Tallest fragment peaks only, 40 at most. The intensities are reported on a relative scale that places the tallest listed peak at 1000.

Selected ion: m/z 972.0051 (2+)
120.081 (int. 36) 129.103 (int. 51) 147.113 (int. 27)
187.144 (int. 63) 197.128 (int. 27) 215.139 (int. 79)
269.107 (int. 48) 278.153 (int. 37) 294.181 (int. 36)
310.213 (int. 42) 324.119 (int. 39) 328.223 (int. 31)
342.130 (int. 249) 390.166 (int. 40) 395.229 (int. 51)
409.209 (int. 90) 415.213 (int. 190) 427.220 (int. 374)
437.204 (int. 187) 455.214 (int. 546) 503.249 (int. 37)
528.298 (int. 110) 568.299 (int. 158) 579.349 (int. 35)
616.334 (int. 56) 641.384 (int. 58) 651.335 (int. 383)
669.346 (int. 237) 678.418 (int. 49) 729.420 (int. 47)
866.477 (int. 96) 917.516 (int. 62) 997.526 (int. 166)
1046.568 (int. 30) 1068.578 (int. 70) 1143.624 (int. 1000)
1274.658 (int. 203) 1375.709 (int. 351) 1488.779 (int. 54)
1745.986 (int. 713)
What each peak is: 147.113 -> y1 +K; 278.153 -> y2 +M; 415.213 -> y3 +H; 528.298 -> y4 +L; 641.384 -> y5 +L; 917.516 -> y7 +YL; 1046.568 -> y8 +E; 1143.624 -> y9 +P; 1274.658 -> y10 +M; 1375.709 -> y11 +T; 1488.779 -> y12 +L; 342.130 -> b3 +[Gln->pyro-Glu]-QET; 455.214 -> b4 +L; 568.299 -> b5 +L; 669.346 -> b6 +T; 129.103 -> y1-H2O; 324.119 -> b3-H2O; 437.204 -> b4-H2O; 651.335 -> b6-H2O; 427.220 -> a4; 187.144 -> int TL-CO; 197.128 -> int TL-H2O; 215.139 -> int TL; 269.107 -> int HM; 310.213 -> int TLL-H2O; 328.223 -> int TLL; 390.166 -> int PEY; 503.249 -> int PEYL; 616.334 -> int PEYLL; 729.420 -> int PEYLLL
Likeliest peptide: [Gln->pyro-Glu]-QETLLTMPEYLLLHMK, near certain, 99%
Modifications: cyclisation to pyroglutamate on the N-terminus | Cleavages seen: 12 of 15 | Protein match: Ubiquitin carboxyl-terminal hydrolase, putative (Tb11.01.4060, Q382V7) | Location: 437-452 | Taxon: Trypanosoma brucei | Observed mass: 1941.996 Da

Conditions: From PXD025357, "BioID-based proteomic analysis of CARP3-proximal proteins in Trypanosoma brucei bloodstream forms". Derived from Trypanosoma brucei. Sample details: material: cells; time: bloodstream form. Digestion of the proteins employed trypsin. Recorded on Q Exactive. These are deconvoluted peaks, so an ion of higher charge, the precursor included, can appear at its 1+ m/z.